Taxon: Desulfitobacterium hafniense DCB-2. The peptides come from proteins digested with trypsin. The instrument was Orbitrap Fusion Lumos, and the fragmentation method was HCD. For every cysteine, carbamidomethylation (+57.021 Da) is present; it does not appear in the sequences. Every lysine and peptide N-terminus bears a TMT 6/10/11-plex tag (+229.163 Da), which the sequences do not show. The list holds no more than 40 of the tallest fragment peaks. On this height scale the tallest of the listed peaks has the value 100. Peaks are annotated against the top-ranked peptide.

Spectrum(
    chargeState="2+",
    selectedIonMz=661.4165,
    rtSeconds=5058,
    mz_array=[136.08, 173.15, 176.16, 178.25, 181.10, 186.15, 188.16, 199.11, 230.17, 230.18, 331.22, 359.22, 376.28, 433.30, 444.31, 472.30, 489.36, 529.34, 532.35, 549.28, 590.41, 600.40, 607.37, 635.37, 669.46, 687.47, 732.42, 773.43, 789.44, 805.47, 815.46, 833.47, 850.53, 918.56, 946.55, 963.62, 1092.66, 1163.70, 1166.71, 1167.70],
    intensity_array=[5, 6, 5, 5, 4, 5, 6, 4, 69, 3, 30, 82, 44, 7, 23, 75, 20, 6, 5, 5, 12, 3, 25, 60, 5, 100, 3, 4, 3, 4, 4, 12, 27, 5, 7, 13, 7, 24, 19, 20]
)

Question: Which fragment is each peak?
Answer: 136.08 is imm(Y) | 181.10 is internal-PT-H2O | 199.11 is internal-PT | 230.17 is cleaved tag | 331.22 is a1 | 359.22 is b1 | 376.28 is y1 | 444.31 is a2 | 472.30 is b2 | 489.36 is y2 | 590.41 is y3 | 607.37 is a3 | 635.37 is b3 | 669.46 is y4-H2O | 687.47 is y4 | 732.42 is b4 | 805.47 is a5 | 815.46 is b5-H2O | 833.47 is b5 | 850.53 is y5 | 918.56 is a6 | 946.55 is b6 | 963.62 is y6

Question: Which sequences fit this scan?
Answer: {"ELYPTIK": "99%"}

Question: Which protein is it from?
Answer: Dihydropteroate synthase DHPS (Dhaf_3883, B8FSB1), residues 185 to 191.

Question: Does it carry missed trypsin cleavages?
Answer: There are none.

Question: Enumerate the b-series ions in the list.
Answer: b1, b2, b3, b4, b5 and b6.

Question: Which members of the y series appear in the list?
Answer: y1, y2, y3, y4, y5 and y6.